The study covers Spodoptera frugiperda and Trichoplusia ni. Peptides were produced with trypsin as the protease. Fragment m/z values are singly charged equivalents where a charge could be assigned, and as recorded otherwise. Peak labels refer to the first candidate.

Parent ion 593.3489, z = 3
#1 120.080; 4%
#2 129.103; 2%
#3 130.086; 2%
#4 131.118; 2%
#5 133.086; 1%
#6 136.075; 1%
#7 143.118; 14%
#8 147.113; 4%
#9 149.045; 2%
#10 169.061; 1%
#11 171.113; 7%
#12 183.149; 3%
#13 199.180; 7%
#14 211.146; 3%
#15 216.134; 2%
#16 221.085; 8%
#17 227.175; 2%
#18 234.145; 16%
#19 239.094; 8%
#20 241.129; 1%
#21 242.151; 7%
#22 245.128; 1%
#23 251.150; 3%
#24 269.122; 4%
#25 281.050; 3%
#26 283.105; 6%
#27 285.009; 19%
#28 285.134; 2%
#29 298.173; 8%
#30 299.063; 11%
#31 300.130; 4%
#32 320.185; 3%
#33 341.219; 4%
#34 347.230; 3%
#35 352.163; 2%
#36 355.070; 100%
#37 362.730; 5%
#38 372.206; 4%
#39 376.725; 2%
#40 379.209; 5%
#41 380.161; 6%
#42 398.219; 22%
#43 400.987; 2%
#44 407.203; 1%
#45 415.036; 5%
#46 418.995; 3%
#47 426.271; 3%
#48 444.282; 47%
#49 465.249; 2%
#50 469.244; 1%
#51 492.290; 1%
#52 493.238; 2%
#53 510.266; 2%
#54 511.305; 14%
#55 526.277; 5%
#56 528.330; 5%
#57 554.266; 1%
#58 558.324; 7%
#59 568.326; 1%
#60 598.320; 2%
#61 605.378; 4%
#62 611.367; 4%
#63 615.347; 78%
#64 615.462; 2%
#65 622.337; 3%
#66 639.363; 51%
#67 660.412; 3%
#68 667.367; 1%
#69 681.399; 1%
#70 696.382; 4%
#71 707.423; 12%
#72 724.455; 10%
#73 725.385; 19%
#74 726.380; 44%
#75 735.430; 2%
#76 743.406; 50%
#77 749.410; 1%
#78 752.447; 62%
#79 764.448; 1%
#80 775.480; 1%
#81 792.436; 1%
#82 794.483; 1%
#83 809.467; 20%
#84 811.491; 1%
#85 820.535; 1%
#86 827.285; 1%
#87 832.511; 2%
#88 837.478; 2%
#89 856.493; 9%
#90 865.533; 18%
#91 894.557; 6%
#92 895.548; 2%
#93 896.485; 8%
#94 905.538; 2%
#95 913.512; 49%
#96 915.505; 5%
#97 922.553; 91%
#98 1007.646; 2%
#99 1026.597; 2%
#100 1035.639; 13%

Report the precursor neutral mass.
1777.025 Da, found by subtracting 1.00728 from the m/z and multiplying the difference by 3.

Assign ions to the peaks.
120.080 immonium F, 129.103 y1-18, 130.086 y1-17, 143.118 int(LG-28), 147.113 y1, 171.113 int(LG), 183.149 int(PL-28), 199.180 int(LL-28), 211.146 int(PL), 216.134 y2-18, 227.175 int(LL), 234.145 y2, 242.151 int(LQ), 251.150 int(HL), 285.134 int(FH), 300.130 int(QGN), 320.185 b5^2, 347.230 y3, 372.206 y7^2, 376.725 b6^2, 379.209 int(HLQ), 398.219 b3, 426.271 y4-18, 444.282 y4, 511.305 b4, 526.277 int(FHLQ), 558.324 y5, 598.320 y6-17, 611.367 a5, 615.347 y6, 622.337 b5-17, 639.363 b5, 724.455 a6, 726.380 y7-17, 743.406 y7, 752.447 b6, 856.493 y8, 865.533 b7, 894.557 a8, 896.485 y9-17, 913.512 y9, 922.553 b8, 1007.646 a9, 1026.597 y10, 1035.639 b9

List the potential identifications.
LFHLQLLGLQGNPLSK
Estimated probability: 0.99

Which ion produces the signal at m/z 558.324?
The peak at m/z 558.324 belongs to y5, i.e. the last 5 residues (NPLSK), charge 1+.

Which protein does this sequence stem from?
poly(A)-specific ribonuclease (LOC113496590, A0A7E5VTJ4, Trichoplusia ni), residues 120 to 135 (other genes whose proteins hold it: 1).

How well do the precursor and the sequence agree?
The calculated m/z is 593.3490, so the error is -0.1 ppm.

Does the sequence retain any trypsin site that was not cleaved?
Zero.